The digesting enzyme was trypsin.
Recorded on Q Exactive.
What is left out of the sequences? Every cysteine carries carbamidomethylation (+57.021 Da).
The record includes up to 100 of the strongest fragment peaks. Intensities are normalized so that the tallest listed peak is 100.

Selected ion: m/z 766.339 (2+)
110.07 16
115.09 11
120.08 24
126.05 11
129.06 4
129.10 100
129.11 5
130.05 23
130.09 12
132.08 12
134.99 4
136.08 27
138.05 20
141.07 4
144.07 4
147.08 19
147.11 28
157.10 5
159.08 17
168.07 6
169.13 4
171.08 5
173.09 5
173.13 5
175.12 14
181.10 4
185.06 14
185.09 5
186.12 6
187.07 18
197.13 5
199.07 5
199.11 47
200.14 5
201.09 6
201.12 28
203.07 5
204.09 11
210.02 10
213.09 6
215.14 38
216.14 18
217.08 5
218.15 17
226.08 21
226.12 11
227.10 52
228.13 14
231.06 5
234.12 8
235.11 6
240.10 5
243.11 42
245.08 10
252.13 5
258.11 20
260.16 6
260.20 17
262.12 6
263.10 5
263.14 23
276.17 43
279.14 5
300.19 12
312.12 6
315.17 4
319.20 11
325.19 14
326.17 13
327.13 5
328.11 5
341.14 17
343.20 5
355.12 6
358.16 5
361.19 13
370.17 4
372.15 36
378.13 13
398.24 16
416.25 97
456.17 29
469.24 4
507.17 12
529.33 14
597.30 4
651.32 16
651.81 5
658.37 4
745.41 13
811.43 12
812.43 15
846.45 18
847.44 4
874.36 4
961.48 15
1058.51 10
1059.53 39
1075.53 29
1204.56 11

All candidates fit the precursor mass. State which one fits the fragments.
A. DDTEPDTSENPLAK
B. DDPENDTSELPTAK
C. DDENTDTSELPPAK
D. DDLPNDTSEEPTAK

B. A count of matched b and y ions gives 4 for A, 14 for B, 4 for C and 6 for D.

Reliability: firm, 99%
Interpreted peaks:
147.11 → y1 +K
218.15 → y2 +A
319.20 → y3 +T
416.25 → y4 +P
529.33 → y5 +L
658.37 → y6 +E
745.41 → y7 +S
846.45 → y8 +T
961.48 → y9 +D
1075.53 → y10 +N
1204.56 → y11 +E
651.32 → y12(2+) +P
231.06 → b2 +DD
328.11 → b3 +P
129.10 → y1-18
130.09 → y1-17
200.14 → y2-18
201.12 → y2-17
398.24 → y4-18
1058.51 → y10-17
203.07 → a2
341.14 → internal-PEN
456.17 → internal-DPEN